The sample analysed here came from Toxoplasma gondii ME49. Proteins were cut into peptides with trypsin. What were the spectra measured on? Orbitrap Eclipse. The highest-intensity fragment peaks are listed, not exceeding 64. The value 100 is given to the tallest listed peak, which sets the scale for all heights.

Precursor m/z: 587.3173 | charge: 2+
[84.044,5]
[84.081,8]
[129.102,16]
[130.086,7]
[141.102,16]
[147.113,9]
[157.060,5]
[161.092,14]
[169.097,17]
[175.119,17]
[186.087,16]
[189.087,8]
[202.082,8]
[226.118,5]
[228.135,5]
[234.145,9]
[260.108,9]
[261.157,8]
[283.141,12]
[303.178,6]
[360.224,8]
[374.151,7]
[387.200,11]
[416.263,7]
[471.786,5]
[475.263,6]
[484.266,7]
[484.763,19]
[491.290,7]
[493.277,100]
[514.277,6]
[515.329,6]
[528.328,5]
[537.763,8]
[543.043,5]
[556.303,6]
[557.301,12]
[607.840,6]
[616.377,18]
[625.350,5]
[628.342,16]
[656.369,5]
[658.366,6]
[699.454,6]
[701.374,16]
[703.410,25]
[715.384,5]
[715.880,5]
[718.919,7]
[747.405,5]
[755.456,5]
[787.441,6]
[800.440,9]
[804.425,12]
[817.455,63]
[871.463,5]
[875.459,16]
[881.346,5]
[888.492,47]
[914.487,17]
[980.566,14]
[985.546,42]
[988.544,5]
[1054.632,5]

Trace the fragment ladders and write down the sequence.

The neutral mass is 1172.620 Da for the 2+ precursor at m/z 587.3173.

y ions, from the C-terminus, starting at water plus a proton (19.018):
y1 175.119: +156.101 = R
y2 303.178: +128.059 = Q
y3 416.263: +113.085 = L/I
y4 515.329: +99.066 = V
y5 616.377: +101.048 = T
y6 703.410: +87.033 = S
y7 817.455: +114.045 = N
y8 888.492: +71.037 = A
y9 985.546: +97.054 = P
What is left from the last y ion to MH+: 188.08 = a gap that may be G + M, or S + T (this step gives no order)

Result: (188.08 Da)PANSTVLQR, incomplete where a mass is shown. L stands for leucine or isoleucine, which have the same mass.

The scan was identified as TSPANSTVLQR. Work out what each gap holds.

188.08 Da is TS, whose residues add up to 188.080.
Peptide mass: 1172.615 Da (calculated).

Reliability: 0.99
Matched peaks: 175.119 [y1] | 303.178 [y2] | 416.263 [y3] | 515.329 [y4] | 616.377 [y5] | 703.410 [y6] | 817.455 [y7] | 888.492 [y8] | 985.546 [y9] | 493.277 [y9++] | 189.087 [b2] | 484.266 [y9-H2O++] | 484.763 [y9-NH3++] | 161.092 [a2] | 141.102 [PA-CO internal] | 169.097 [PA internal] | 186.087 [AN internal] | 202.082 [NS internal] | 283.141 [PAN internal] | 84.044 [immonium Q-NH3]